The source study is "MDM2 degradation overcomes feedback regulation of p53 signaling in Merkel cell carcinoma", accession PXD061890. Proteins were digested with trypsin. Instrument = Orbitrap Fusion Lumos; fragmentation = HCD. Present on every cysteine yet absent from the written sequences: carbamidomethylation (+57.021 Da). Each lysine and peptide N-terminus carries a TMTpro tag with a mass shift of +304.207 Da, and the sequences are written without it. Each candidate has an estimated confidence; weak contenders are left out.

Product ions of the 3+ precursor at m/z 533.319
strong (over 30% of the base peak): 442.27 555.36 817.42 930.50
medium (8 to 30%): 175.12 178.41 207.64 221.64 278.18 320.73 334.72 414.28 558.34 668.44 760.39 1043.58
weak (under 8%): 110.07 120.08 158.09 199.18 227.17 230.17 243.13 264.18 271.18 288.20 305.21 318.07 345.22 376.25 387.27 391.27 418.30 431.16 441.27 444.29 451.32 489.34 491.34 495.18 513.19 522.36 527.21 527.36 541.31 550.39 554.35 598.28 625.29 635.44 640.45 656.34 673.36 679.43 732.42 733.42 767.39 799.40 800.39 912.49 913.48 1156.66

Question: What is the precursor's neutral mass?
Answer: 1596.935 Da, found by subtracting 1.00728 from the m/z and multiplying the difference by 3.

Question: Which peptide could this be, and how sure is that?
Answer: HLLLGSDNGVIR
Reliability: 99%
Competing matches: none

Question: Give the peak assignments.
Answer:
m/z 442.27: b1
m/z 817.42: y8
m/z 930.50: y9
m/z 555.36: b2
m/z 558.34: y5
m/z 278.18: b2(2+)
m/z 221.64: b1(2+)
m/z 334.72: b3(2+)
m/z 668.44: b3
m/z 760.39: y7
m/z 175.12: y1
m/z 1043.58: y10
m/z 414.28: a1
m/z 673.36: y6
m/z 444.29: y4
m/z 199.18: int(LL-28)
m/z 527.36: a2
m/z 305.21: tag ion
m/z 799.40: y8-18
m/z 541.31: y5-17
m/z 800.39: y8-17
m/z 288.20: y2
m/z 271.18: y2-17
m/z 110.07: imm. H
m/z 912.49: y9-18
m/z 913.48: y9-17
m/z 640.45: a3
m/z 1156.66: y11
m/z 227.17: int(LL)
m/z 391.27: b4(2+)
m/z 656.34: y6-17
m/z 158.09: y1-17
m/z 387.27: y3

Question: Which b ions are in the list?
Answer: b1, b2, b3 and b4.

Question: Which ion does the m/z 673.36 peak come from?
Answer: Assignment for m/z 673.36: y6, i.e. the last 6 residues (DNGVIR), charge 1+.